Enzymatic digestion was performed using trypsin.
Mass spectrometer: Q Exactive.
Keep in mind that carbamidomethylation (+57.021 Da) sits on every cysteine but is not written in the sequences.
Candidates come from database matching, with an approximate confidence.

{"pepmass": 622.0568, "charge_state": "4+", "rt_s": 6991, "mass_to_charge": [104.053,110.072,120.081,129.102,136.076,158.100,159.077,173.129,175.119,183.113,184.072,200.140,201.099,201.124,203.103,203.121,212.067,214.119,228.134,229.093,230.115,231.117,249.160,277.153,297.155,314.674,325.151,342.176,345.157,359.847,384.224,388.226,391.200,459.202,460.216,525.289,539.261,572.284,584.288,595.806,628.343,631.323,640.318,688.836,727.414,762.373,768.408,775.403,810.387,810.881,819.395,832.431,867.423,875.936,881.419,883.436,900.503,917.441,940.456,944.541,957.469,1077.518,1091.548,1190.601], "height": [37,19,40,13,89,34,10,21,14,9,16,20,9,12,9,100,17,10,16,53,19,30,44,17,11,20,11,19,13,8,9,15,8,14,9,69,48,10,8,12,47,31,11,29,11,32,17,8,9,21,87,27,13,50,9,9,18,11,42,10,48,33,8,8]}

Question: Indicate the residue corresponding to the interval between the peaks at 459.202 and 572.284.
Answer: Spacing 113.082 -> leucine or isoleucine (L/I), residue mass 113.084.

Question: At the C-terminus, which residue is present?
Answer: R, that is, arginine.

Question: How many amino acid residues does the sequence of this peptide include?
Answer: 22 amino acid residues.

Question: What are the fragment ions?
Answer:
* 175.119 = y1 +R
* 388.226 = y4 +GGV
* 525.289 = y5 +H
* 640.318 = y6 +D
* 768.408 = y7 +K
* 883.436 = y8 +D
* 940.456 = y9 +G
* 1077.518 = y10 +H
* 539.261 = y10^2
* 359.847 = y10^3
* 1190.601 = y11 +L
* 595.806 = y11^2
* 631.323 = y12^2 +A
* 688.836 = y13^2 +D
* 762.373 = y14^2 +F
* 819.395 = y15^2 +N
* 875.936 = y16^2 +L
* 584.288 = y16^3
* 957.469 = y17^2 +Y
* 231.117 = b2 +MV
* 345.157 = b3 +N
* 459.202 = b4 +N
* 572.284 = b5 +I
* 810.387 = y15-H2O^2
* 810.881 = y15-NH3^2
* 867.423 = y16-NH3^2
* 1091.548 = b9-H2O
* 203.121 = a2
* 200.140 = int NI-CO
* 201.099 = int NN-CO
* 214.119 = int VN
* 228.134 = int NI
* 229.093 = int NN
* 249.160 = int IY-CO
* 277.153 = int IY
* 342.176 = int NNI
* 391.200 = int NIY
* 104.053 = immonium M
* 110.072 = immonium H
* 120.081 = immonium F
* 136.076 = immonium Y

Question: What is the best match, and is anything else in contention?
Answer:
1) MVNNIYLNFDALHGDKDHGGVR (confidence 0.99)

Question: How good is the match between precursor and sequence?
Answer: Computed m/z 622.0565, giving +0.5 ppm error.

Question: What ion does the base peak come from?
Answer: The ion at m/z 203.121 is a2, corresponding to the first 2 residues (MV), charge 1+, minus CO.

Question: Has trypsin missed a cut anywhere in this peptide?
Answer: The sequence shows 1: after K16.